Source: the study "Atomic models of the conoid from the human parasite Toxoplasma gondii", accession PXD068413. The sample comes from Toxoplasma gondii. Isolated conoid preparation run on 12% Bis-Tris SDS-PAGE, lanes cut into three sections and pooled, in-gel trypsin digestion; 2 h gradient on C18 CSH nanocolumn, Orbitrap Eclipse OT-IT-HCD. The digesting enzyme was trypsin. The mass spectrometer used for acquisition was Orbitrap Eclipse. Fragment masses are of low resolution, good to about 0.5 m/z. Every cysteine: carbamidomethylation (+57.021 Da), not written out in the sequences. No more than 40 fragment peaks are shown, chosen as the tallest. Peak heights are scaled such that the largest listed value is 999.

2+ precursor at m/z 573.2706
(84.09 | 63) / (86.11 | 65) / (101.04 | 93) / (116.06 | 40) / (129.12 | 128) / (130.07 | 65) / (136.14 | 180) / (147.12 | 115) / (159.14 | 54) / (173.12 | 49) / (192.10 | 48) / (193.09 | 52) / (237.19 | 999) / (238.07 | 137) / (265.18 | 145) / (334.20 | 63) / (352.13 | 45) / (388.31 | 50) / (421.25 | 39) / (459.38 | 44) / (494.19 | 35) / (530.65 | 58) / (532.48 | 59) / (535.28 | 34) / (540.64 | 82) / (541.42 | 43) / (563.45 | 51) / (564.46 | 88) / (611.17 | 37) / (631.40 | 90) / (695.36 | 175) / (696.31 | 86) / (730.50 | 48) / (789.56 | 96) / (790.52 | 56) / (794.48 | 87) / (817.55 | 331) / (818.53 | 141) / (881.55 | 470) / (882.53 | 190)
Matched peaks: y1+ 147.12 | y3+ 388.31 | y4+ 535.28 | y5+ 695.36 | y6+ 794.48 | y7+ 881.55 | b2+ 265.18 | b3+ 352.13 | b5+ 611.17 | y1-H2O+ 129.12 | b3-H2O+ 334.20 | a2+ 237.19 | precursor-H2O++ 564.46 | immonium L/I 86.11 | immonium Y 136.14 | y5+ iso1 696.31 | y7+ iso1 882.53
Candidates, best first:
- TYSVCM[+15.9949]LQK, 99%
PTMs: oxidation on M6; Molecular formula: C48H80N12O16S2; Error: +0.9 ppm; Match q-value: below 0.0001; From protein: Nuclear factor NF3 (TGME49_260440, A0A125YQM3); Protein positions: 50-58; Organism: Toxoplasma gondii; Residues the ladder does not order: T1-Y2, L7-Q8